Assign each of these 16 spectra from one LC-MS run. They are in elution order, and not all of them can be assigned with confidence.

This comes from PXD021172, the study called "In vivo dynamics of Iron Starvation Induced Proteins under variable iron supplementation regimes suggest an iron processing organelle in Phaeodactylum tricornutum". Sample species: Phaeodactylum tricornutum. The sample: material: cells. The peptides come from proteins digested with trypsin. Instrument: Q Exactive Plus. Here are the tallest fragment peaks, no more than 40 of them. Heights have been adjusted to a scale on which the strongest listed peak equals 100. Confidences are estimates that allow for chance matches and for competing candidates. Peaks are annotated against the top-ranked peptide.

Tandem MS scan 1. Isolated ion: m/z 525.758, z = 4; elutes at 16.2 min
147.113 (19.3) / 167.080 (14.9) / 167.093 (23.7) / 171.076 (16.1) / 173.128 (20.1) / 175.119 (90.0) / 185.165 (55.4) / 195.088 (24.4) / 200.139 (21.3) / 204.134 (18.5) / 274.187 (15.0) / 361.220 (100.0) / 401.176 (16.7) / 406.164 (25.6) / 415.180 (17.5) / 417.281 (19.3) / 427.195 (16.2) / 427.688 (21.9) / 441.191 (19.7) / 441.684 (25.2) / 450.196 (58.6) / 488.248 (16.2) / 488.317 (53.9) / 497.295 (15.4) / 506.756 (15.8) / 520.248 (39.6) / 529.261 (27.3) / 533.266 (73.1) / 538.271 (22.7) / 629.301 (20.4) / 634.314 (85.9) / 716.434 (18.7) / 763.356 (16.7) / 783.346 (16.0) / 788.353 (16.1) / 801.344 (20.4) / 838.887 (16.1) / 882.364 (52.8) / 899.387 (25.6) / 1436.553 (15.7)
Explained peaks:
175.119 y1 +R
274.187 y2 +V
361.220 y3 +S
533.266 y4 +D[+57.0215]
634.314 y5 +T
763.356 y6 +E
538.271 b10++
788.353 y13-NH3++
529.261 b10-H2O++
185.165 a2
167.093 internal GH-CO
195.088 internal GH
Proposed sequence: LVGHTSQNHTYVETD[+57.0215]SVR (40%)

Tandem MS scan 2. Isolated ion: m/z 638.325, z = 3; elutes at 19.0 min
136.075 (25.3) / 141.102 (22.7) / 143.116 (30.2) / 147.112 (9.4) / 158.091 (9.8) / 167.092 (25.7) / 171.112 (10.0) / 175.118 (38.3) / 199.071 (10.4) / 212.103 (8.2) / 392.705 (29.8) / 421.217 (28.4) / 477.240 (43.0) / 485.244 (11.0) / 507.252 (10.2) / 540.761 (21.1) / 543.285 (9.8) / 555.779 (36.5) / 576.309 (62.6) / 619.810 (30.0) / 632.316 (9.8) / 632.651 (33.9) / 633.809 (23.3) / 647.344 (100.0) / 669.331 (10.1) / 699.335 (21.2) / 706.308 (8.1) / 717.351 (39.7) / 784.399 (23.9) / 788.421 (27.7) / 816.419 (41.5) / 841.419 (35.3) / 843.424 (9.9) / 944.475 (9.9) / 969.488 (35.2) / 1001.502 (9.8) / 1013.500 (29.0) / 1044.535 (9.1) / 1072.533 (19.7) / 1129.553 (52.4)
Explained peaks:
175.118 y1 +R
477.240 y4 +SNT
576.309 y5 +V
647.344 y6 +A
784.399 y7 +H
392.705 y7++
841.419 y8 +G
421.217 y8++
969.488 y10 +GA
485.244 y10++
543.285 b4
717.351 b6 +SS
816.419 b7 +V
944.475 b8 +Q
1001.502 b9 +G
1072.533 b10 +A
1129.553 b11 +G
633.809 b12++ +H
669.331 b13++ +A
158.091 y1-NH3
540.761 y11-NH3++
699.335 b6-H2O
788.421 a7
1044.535 a10
632.316 prec-H2O+++
632.651 prec-NH3+++
143.116 internal AV-CO
171.112 internal AV
Proposed sequence: [+57.0215]-SRLESSVQGAGHAVSNTR (55%); or SRLE[+57.0215]SSVQGAGHAVSNTR (15%)

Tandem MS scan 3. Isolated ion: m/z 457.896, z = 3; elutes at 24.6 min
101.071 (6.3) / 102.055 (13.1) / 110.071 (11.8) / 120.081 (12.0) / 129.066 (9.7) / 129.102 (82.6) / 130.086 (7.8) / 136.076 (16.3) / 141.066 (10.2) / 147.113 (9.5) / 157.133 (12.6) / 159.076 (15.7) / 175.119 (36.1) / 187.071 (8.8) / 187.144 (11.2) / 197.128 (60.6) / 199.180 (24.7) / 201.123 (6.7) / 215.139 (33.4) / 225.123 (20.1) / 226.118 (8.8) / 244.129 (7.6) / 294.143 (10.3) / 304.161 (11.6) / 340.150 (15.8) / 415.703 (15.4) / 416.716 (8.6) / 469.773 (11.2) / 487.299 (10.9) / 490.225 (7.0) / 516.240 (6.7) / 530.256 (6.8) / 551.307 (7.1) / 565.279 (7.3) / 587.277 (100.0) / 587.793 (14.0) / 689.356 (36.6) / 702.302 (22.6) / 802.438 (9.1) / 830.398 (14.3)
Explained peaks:
175.119 y1 +R
304.161 y2 +E
490.225 y3 +E[+57.0215]
587.277 y4 +P
294.143 y4++
702.302 y5 +D
830.398 y6 +K
415.703 y6++
565.279 y9++ +DAI
225.123 b2-H2O
340.150 b3-H2O
102.055 a1
215.139 a2
159.076 internal DA-CO
187.071 internal DA
244.129 internal KD
Proposed sequence: ELDAIKDPE[+57.0215]ER (70%)

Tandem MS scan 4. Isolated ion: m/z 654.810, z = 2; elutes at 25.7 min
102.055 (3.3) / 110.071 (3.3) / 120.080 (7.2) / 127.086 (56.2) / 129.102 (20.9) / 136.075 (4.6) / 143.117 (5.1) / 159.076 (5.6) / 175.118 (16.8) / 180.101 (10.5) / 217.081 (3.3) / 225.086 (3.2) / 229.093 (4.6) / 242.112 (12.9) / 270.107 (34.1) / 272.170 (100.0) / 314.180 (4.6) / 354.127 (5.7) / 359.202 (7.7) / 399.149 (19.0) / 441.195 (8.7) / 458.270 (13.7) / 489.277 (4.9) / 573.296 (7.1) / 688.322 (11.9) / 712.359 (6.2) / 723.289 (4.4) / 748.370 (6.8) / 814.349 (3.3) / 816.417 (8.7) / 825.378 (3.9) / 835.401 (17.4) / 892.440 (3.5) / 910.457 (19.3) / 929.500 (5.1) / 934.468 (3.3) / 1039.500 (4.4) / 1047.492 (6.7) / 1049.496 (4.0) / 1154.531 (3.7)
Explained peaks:
175.118 y1 +R
489.277 y5
748.370 y7 +GW[+15.9949]
835.401 y8 +S
934.468 y9 +V
1049.496 y10 +D
159.076 b2 +AS
242.112 b3-H2O
Proposed sequence: ASTDVSGW[+15.9949]GVSAR (40%)

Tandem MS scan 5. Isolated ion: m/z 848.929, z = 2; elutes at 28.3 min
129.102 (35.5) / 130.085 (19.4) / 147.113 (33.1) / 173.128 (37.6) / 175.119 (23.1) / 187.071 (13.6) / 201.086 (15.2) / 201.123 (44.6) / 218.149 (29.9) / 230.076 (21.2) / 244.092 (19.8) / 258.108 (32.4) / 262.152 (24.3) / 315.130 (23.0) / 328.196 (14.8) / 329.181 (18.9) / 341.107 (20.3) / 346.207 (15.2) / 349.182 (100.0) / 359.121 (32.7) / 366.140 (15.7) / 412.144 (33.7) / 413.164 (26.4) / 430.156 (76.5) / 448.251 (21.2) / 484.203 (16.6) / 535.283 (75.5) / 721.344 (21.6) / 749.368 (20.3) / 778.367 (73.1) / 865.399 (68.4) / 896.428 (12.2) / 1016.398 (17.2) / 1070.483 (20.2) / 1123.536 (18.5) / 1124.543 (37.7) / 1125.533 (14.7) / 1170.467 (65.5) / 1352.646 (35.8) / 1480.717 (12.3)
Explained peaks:
147.113 y1 +K
218.149 y2 +A
346.207 y3 +Q
201.123 b2 +TV
1123.536 b10
129.102 y1-H2O
130.085 y1-NH3
328.196 y3-H2O
329.181 y3-NH3
173.128 a2
Proposed sequence: TVVTDH[+57.0215]NAIDLDQAK (20%); or TVVTD[+57.0215]HNAIDLDQAK (10%); or TVVTDHNAID[+57.0215]LDQAK (10%)

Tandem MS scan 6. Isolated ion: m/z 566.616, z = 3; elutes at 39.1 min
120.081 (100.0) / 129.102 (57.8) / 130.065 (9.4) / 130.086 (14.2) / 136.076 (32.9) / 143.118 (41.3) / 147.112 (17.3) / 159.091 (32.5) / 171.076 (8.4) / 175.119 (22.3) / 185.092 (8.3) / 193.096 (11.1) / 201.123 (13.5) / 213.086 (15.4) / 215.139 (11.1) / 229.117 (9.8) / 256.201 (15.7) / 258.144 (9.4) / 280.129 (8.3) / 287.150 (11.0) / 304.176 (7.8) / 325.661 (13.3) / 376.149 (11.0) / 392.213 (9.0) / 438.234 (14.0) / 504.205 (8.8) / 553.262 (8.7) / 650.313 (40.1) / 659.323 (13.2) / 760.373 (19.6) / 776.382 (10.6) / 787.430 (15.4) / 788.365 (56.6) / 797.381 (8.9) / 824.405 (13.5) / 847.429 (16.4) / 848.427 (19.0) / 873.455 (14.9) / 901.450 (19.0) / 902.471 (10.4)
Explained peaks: none made
Proposed sequence: no peptide assigned

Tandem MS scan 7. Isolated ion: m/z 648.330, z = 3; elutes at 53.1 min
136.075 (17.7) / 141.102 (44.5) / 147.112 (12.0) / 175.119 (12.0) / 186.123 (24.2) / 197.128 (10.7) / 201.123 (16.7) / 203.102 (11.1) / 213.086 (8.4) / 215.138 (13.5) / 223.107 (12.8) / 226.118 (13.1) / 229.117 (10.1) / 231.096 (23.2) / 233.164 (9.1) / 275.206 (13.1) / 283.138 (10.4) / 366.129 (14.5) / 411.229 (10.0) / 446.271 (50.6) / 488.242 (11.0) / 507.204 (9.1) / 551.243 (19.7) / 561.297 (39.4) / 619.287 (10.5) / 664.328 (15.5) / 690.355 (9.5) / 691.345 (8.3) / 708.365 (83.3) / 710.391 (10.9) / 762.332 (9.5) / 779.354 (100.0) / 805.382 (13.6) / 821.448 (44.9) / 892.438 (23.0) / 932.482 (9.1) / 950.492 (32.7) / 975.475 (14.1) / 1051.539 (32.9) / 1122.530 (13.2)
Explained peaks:
147.112 y1 +K
275.206 y2 +K
446.271 y4 +GN
561.297 y5 +D
708.365 y6 +F
821.448 y7 +I
411.229 y7++
950.492 y8 +E
1051.539 y9 +T
186.123 b1 +[+57.0215]-K
551.243 b4 +SYD
664.328 b5 +L
779.354 b6 +D
892.438 b7 +I
1122.530 b9 +TE
690.355 y6-H2O
691.345 y6-NH3
932.482 y8-H2O
762.332 b6-NH3
975.475 b8-H2O
488.242 b8-H2O++
197.128 internal IT-H2O
201.123 internal DL-CO
203.102 internal TE-CO
213.086 internal TE-H2O
215.138 internal IT
229.117 internal DL
231.096 internal TE
366.129 internal SYD
507.204 internal YDLD
136.075 Y immonium
Proposed sequence: [+57.0215]-KSYDLDITEIFDGNKK (85%); or K[+57.0215]SYDLDITEIFDGNKK (5%)
Order taken from the database: S2-D4, G13-N14

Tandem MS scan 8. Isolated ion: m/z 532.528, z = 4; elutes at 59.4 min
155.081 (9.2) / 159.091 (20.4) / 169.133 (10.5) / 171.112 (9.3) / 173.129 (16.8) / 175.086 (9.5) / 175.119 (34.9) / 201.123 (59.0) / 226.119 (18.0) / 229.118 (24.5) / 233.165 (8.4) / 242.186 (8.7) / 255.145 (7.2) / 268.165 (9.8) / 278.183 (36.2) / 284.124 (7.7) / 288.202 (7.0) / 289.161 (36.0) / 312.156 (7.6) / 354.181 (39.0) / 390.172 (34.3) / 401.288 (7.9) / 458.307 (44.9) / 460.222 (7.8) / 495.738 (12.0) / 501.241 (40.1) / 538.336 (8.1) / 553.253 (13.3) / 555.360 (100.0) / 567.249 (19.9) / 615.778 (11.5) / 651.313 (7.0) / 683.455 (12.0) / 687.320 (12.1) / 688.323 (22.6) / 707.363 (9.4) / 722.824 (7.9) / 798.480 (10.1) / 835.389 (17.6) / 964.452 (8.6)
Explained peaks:
175.119 y1 +R
288.202 y2 +L
401.288 y3 +L
458.307 y4 +G
555.360 y5 +P
278.183 y5++
683.455 y6 +K
798.480 y7 +D
171.112 b2 +AV
835.389 b16++
538.336 y5-NH3
155.081 internal PG
268.165 internal APV
284.124 internal PAD
312.156 internal PVD
159.091 W immonium
Proposed sequence: AVIGWVDPADAPVDKPGLLR and a calcium ion in place of two protons (+37.947 Da), position not fixed by the fragments (40%)

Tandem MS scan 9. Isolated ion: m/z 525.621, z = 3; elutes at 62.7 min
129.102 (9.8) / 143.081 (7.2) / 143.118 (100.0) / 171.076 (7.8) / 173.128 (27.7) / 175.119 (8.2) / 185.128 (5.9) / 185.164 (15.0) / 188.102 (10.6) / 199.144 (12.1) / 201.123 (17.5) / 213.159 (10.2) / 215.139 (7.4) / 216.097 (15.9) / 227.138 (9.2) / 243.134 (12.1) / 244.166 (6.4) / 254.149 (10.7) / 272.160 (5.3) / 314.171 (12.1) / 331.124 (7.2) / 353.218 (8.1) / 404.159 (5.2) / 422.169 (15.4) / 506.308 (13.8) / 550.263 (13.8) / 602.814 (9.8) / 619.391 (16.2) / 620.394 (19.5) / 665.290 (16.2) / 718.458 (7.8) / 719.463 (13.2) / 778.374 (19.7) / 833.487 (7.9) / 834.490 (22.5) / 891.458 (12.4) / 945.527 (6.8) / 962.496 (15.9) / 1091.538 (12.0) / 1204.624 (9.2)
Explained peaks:
422.169 y3 +C[+57.0215]DK
550.263 y4 +K
665.290 y5 +D
778.374 y6 +L
891.458 y7 +L
962.496 y8 +A
1091.538 y9 +E
1204.624 y10 +L
602.814 y10++
272.160 b2 +[+57.0215]-IT
129.102 y1-H2O
404.159 y3-H2O
254.149 b2-H2O
353.218 b3-H2O
143.118 a1
244.166 a2
173.128 internal TV-CO
185.128 internal AL
185.164 internal VL-CO
201.123 internal TV
213.159 internal VL
215.139 internal LE-CO
243.134 internal LE
314.171 internal LEA
Proposed sequence: [+57.0215]-ITVLEALLDKC[+57.0215]DK (65%)

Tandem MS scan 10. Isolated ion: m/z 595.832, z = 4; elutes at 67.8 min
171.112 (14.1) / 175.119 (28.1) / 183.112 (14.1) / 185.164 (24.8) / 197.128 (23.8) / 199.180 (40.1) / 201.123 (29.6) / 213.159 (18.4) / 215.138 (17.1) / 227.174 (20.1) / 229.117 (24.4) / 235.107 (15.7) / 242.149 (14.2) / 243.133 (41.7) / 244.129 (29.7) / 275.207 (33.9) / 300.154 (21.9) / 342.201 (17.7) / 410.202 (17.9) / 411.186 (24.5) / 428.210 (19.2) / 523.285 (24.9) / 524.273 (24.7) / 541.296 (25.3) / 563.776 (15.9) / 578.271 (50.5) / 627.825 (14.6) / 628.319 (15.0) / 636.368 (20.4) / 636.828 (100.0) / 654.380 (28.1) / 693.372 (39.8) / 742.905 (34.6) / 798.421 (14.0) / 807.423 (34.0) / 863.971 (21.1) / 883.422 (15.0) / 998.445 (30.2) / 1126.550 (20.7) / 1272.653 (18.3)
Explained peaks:
275.207 y2 +KK
1272.653 y10
636.828 y10++
693.372 y11++ +L
742.905 y12++ +V
807.423 y13++ +E
863.971 y14++ +I
242.149 b2 +QL
428.210 b4 +AD
541.296 b5 +L
654.380 b6 +I
627.825 y10-H2O++
628.319 y10-NH3++
798.421 y13-H2O++
410.202 b4-H2O
411.186 b4-NH3
523.285 b5-H2O
524.273 b5-NH3
636.368 b6-H2O
185.164 internal VL-CO
199.180 internal LI-CO
201.123 internal DL-CO
213.159 internal VL
215.138 internal IE-CO
227.174 internal LI
229.117 internal DL
243.133 internal IE
244.129 internal DK
300.154 internal LAD
342.201 internal DLI
Proposed sequence: QLADLIIEVLPTRLDQD[+57.0215]DKK (15%); or QLADLIIEVLPTRLD[+57.0215]QDDKK (10%); or QLADLIIEVLPTRLDQDD[+57.0215]KK (10%)

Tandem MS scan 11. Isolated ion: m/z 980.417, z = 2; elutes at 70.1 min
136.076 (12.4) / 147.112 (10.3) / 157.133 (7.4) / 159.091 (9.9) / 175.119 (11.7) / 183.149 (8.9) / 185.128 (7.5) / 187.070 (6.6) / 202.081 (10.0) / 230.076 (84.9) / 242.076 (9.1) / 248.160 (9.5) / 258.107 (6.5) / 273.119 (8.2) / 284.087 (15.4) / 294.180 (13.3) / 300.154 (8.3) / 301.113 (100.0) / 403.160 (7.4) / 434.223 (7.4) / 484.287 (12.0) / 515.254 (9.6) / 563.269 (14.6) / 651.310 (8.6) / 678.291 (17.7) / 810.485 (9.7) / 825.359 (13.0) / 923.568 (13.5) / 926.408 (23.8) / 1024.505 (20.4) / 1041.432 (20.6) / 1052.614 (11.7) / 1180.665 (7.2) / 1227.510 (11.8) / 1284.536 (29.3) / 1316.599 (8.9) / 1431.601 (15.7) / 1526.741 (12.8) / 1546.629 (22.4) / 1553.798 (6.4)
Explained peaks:
147.112 y1 +K
248.160 y2 +T
434.223 y3 +E[+57.0215]
563.269 y4 +E
678.291 y5 +D
825.359 y6 +F
926.408 y7 +T
1041.432 y8 +D
1227.510 y9 +W
1284.536 y10 +G
1431.601 y11 +F
1546.629 y12 +D
230.076 b2 +ND
301.113 b3 +A
284.087 b3-NH3
202.081 a2
273.119 a3
157.133 internal AI-CO
185.128 internal AI
187.070 internal DA
300.154 internal DAI
403.160 internal WDT
159.091 W immonium
Proposed sequence: NDAIDFGWDTFDEE[+57.0215]TK (70%)

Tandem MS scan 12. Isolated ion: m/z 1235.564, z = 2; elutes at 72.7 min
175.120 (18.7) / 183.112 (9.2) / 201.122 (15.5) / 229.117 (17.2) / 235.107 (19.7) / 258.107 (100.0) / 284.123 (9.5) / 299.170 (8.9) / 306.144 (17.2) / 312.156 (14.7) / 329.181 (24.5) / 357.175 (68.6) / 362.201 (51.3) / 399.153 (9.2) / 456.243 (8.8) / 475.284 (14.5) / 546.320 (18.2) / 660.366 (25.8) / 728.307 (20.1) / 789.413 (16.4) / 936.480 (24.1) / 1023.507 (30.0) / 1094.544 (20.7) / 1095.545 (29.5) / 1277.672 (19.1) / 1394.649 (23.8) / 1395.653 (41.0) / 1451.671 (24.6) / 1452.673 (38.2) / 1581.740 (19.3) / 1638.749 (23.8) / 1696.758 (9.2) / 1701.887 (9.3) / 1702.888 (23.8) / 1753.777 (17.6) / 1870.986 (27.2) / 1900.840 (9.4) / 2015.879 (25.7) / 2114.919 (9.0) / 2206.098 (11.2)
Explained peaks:
362.201 y4
475.284 y5 +L
546.320 y6 +A
660.366 y7 +N
789.413 y8 +E
936.480 y9 +F
1023.507 y10 +S
1094.544 y11 +A
1394.649 y13 +NE[+57.0215]
1451.671 y14 +G
258.107 b3 +GAE
357.175 b4 +V
456.243 b5 +V
201.122 y2-NH3
329.181 a4
229.117 internal EV
235.107 internal SF
299.170 internal NAL
306.144 internal ASF
1452.673 y14 13C
Proposed sequence: GAEVVDFDWGNE[+57.0215]ASFENALSGAK (65%)

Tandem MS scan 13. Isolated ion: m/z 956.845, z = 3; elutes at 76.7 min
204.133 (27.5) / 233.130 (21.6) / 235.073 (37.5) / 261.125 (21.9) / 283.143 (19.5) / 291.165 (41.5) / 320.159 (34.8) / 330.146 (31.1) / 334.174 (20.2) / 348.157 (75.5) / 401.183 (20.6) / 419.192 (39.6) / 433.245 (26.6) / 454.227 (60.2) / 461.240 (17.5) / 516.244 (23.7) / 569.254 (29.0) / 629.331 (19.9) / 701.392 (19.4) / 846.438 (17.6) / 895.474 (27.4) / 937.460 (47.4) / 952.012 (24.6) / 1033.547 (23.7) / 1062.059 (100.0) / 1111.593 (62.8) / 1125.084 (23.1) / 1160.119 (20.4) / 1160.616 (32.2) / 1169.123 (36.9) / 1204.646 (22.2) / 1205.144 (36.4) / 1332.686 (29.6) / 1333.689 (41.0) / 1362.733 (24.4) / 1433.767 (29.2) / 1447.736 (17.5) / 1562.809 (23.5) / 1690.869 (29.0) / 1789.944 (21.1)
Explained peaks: none made
Proposed sequence: unidentified

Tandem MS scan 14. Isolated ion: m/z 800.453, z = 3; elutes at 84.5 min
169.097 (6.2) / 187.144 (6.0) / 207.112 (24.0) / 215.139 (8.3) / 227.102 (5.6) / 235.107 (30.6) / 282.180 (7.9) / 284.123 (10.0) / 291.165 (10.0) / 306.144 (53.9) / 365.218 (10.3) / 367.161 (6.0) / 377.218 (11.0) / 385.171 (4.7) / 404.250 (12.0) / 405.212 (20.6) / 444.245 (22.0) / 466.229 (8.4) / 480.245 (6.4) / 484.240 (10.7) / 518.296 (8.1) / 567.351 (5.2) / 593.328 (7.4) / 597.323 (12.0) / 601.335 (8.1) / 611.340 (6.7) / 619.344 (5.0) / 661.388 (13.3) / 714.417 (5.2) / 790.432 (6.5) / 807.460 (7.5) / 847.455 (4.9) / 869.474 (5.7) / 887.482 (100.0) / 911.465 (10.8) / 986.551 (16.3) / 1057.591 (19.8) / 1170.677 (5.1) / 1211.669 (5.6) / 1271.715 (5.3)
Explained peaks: none made
Proposed sequence: unidentified

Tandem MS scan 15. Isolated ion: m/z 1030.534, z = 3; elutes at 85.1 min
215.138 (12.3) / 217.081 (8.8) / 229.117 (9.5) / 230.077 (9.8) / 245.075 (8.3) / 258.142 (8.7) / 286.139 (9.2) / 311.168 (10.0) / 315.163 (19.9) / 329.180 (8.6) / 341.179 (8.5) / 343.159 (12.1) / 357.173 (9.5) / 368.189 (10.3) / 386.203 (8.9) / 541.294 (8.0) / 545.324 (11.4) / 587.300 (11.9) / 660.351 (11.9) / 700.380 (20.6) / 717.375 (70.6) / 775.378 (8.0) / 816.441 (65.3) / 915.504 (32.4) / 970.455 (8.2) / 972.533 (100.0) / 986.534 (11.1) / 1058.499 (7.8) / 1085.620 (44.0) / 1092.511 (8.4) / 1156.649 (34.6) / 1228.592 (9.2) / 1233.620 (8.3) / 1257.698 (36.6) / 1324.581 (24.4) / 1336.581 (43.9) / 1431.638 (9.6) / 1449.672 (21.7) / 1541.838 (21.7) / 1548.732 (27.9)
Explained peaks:
545.324 y4
660.351 y5 +D
717.375 y6 +G
816.441 y7 +V
915.504 y8 +V
972.533 y9 +G
1085.620 y10 +L
1156.649 y11 +A
1257.698 y12 +T
1541.838 y16
587.300 b5
700.380 b6 +I
1058.499 b9 +NDE
1336.581 b11 +YD
1449.672 b12 +L
1548.732 b13 +V
315.163 y2-H2O
1431.638 b12-H2O
215.138 internal LT
217.081 internal DE-CO
229.117 internal DL
230.077 internal ND
245.075 internal DE
258.142 internal VE[+57.0215]-CO
286.139 internal VE[+57.0215]
329.180 internal GGLT
343.159 internal IND
357.173 internal EIN
Proposed sequence: SKIEEINDEYDLVGGGLTALGVVGDLVE[+57.0215]K (70%)

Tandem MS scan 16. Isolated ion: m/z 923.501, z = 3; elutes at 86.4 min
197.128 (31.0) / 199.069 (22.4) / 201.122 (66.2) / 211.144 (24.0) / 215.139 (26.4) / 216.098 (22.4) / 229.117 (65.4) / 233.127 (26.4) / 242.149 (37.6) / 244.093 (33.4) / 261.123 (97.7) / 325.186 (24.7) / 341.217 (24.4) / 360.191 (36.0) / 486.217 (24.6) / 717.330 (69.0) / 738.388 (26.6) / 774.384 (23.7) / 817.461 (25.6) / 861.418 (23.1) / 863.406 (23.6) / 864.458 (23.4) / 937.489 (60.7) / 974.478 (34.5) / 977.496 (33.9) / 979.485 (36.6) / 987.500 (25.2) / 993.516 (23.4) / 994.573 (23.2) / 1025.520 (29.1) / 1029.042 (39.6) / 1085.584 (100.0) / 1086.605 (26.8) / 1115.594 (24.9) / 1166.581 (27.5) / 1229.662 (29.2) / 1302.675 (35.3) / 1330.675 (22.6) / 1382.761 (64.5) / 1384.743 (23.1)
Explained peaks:
974.478 y8
1302.675 y11 +NTL
242.149 b2 +LQ
341.217 b3 +V
994.573 b9
864.458 b8-NH3
1384.743 prec++
Proposed sequence: LQVNNQALIPYVLNTLND[+57.0215]EDLALK (10%); or LQVNNQALIPYVLNTLNDED[+57.0215]LALK (10%); or LQVNNQALIPYVLNTLNDE[+57.0215]DLALK (10%)